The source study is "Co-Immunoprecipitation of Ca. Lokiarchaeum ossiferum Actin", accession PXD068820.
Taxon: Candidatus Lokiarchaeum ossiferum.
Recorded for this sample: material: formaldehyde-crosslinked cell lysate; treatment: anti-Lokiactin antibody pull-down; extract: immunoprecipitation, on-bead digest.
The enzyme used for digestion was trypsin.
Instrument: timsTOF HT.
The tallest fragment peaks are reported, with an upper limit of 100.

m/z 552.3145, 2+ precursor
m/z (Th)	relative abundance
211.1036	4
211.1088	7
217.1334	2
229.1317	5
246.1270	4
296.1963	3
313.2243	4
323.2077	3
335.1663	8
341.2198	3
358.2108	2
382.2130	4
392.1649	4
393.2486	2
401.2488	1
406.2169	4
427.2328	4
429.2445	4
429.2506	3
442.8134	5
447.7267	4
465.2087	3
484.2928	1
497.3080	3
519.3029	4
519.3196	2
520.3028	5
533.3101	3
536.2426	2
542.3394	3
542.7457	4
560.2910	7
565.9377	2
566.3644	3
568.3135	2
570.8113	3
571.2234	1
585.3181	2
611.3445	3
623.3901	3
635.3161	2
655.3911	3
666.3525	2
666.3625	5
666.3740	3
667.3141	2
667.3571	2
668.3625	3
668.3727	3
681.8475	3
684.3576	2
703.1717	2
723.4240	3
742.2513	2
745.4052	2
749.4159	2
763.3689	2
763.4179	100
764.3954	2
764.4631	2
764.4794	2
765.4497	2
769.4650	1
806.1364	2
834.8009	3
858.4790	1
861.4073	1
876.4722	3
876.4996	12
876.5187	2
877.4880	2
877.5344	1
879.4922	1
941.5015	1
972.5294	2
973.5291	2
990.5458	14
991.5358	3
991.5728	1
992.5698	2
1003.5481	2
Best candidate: INLPFIAMGK
Reliability: 99%
Calculated monoisotopic mass: 1102.6209 Da | From protein: Chaperone protein DnaK (dnaK, A0ABY6HR90) | Location: 266-275 | Measured neutral mass: 1102.614 Da
Fragment assignments:
211.1088 → b(2)-NH3
313.2243 → a(3)
323.2077 → b(3)-H2O
341.2198 → b(3)
358.2108 → int LPF
382.2130 → y(7)++
406.2169 → y(4)
429.2506 → int PFIA
519.3029 → y(5)
560.2910 → int PFIAM
568.3135 → b(5)-NH3
666.3625 → y(6)
763.4179 → y(7)
769.4650 → b(7)
876.4996 → y(8)
973.5291 → y(9)-NH3
990.5458 → y(9)